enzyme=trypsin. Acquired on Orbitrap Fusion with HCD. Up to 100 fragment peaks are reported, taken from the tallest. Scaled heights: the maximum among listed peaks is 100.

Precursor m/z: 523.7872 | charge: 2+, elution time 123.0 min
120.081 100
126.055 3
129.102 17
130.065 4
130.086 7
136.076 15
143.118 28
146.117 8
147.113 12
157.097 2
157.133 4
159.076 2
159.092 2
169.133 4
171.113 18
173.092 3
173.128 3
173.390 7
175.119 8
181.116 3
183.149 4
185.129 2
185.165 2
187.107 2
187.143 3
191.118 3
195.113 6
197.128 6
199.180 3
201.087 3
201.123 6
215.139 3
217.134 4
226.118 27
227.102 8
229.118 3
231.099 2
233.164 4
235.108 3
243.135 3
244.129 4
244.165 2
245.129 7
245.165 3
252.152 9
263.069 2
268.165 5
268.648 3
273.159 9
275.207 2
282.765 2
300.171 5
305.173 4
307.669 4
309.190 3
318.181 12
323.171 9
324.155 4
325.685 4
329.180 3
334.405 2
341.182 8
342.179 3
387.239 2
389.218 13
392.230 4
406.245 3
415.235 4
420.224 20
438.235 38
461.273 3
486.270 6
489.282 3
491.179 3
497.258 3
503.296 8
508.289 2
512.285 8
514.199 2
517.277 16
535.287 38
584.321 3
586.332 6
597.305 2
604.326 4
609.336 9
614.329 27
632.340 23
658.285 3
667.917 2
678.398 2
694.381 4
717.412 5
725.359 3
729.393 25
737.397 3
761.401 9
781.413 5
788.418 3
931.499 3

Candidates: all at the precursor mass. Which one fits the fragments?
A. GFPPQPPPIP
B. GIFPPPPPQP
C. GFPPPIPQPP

Which one? B, GIFPPPPPQP. The b and y ion matches total 1 for A, 12 for B and 4 for C.

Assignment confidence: 99%
Peaks accounted for: 120.08 -> imm F; 535.29 -> y5; 438.24 -> y4; 143.12 -> a2; 226.12 -> y2-H2O; 614.33 -> internal PPPPPQ; 729.39 -> y7; 632.34 -> y6; 420.22 -> y4-H2O; 171.11 -> b2; 517.28 -> internal PPPPQ; 389.22 -> internal PPPP; 318.18 -> b3; 609.34 -> b6; 323.17 -> y3-H2O; 341.18 -> y3; 512.29 -> b5; 227.10 -> y2-NH3; 245.13 -> internal FP; 195.11 -> internal PP; 486.27 -> internal PPPPP; 300.17 -> b3-H2O; 415.24 -> b4; 217.13 -> internal FP-CO; 324.16 -> y3-NH3; 244.13 -> y2; 342.18 -> internal FPP; 931.50 -> b9; 387.24 -> a4